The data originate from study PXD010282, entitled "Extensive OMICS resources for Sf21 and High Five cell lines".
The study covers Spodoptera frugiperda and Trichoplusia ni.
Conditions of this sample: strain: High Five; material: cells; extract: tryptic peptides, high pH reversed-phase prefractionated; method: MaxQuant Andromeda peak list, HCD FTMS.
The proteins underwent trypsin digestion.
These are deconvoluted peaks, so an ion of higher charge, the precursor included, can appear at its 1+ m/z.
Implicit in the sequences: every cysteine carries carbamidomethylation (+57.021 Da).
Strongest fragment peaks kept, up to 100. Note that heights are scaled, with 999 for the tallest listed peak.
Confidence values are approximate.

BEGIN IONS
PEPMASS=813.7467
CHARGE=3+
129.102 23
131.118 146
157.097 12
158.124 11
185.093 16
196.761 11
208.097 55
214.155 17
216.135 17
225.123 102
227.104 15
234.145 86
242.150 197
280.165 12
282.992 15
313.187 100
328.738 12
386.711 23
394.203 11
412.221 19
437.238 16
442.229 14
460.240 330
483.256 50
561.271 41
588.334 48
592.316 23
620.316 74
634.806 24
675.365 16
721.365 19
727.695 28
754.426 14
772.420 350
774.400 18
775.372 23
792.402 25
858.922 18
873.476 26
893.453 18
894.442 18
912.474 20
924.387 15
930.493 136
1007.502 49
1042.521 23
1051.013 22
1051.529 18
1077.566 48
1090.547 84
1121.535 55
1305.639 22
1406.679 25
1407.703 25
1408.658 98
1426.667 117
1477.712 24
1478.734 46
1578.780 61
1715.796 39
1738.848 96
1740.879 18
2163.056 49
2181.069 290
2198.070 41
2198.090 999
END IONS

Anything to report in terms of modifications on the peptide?
Modifications to report: none.

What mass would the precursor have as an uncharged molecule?
The calculation (m/z − 1.00728) × 3 returns 2438.218 Da.

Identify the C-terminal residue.
That is lysine (K).

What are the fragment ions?
y2 +SK 234.145
y4 +PE 460.240
y5 +K 588.334
y6 +S 675.365
y7 +P 772.420
y7(2+) 386.711
y8 +T 873.476
y8(2+) 437.238
y9 +G 930.493
y10 +F 1077.566
y12 +NN 1305.639
y13 +T 1406.679
y14 +A 1477.712
y15 +T 1578.780
y19(2+) 1007.502
y20(2+) +S 1051.013
y21 +P 2198.090
b2 +IQ 242.150
y1-H2O 129.102
y2-H2O 216.135
y4-H2O 442.229
y9-H2O 912.474
y20-NH3(2+) 1042.521
y21-NH3 2181.069
y21-H2O(2+) 1090.547
b2-NH3 225.123
b15-NH3(2+) 775.372
a2 214.155
int. PS-CO 157.097
int. PS 185.093
int. PE 227.104
int. PSK 313.187
int. PSLN 412.221
int. PSLNA 483.256
int. PSLNAH 620.316

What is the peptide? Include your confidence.
IQPSLNAHTATNNFGTPSKPESK
Confidence: confident, 99%
Other contenders: none

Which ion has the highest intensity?
At m/z 2198.090 the ion is y21, which denotes the last 21 residues (PSLNAHTATNNFGTPSKPESK), charge 1+.

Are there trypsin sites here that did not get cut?
None.

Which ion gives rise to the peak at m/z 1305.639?
The signal at m/z 1305.639 is annotated y12: the last 12 residues (NNFGTPSKPESK), charge 1+.

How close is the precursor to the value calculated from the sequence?
Error -0.3 ppm vs. calculated m/z 813.7469.